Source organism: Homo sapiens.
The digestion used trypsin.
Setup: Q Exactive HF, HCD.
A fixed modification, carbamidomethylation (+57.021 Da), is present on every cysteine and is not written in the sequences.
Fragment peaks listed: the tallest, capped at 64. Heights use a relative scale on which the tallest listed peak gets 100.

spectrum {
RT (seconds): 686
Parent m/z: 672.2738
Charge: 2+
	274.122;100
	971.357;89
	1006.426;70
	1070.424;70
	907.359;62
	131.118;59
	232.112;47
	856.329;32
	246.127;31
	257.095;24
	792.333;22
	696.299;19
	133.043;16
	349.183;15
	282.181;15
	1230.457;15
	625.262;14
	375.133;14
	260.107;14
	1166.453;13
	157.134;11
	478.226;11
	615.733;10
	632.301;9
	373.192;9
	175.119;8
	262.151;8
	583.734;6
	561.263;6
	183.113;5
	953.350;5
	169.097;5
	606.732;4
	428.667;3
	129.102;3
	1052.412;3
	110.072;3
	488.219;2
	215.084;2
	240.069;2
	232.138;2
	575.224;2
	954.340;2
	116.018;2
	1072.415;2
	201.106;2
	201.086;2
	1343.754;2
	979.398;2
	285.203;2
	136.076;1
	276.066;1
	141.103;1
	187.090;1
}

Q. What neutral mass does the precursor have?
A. 1342.533 Da, obtained as 2 × (m/z − 1.00728).

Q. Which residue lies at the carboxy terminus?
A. R (arginine).

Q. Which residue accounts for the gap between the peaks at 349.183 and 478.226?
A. For a gap of 129.043, the match is glutamate (E), with residue mass 129.043.

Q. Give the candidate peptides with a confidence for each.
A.
  ICVDCAM[+15.9949]ESSR - 99%

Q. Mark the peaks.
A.
175.119  y_1
262.151  y_2
349.183  y_3
478.226  y_4
625.262  y_5
696.299  y_6
856.329  y_7
428.667  y_7^2
971.357  y_8
1070.424  y_9
1230.457  y_10
615.733  y_10^2
274.122  b_2
373.192  b_3
488.219  b_4
561.263  y_5-64
632.301  y_6-64
792.333  y_7-64
907.359  y_8-64
953.350  y_8-18
1006.426  y_9-64
1052.412  y_9-18
1166.453  y_10-64
583.734  y_10-64^2
606.732  y_10-18^2
246.127  a_2
232.112  internal CV-28
260.107  internal CV
276.066  internal DC
375.133  internal CVD
133.043  immonium C(cam)

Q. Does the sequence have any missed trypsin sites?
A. Missed sites: 0.

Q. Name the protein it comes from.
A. Ubl carboxyl-terminal hydrolase 18 (USP18, Q9UMW8), residues 177 to 187.

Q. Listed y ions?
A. y1, y2, y3, y4, y5, y6, y7, y8, y9 and y10.